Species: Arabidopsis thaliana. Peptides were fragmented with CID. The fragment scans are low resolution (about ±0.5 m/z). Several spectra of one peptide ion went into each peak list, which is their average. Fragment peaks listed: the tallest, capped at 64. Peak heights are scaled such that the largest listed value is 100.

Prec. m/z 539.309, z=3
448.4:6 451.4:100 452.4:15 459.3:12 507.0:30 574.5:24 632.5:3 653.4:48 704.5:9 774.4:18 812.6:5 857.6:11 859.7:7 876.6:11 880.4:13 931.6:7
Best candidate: (itraq8)-ALQTGTSSDK(itraq8) (90%)
Modified residues: an iTRAQ 8-plex tag on the N-terminus and an iTRAQ 8-plex tag on K10
Calculated mass: 1614.9038 Da
Matched intensity: 62%
Bond coverage: 3 of 9
Identified fragments:
- 451.4: y1
- 653.4: y3
- 876.6: b6
- 574.5: b9-18(2+)
- 452.4: y1 M+1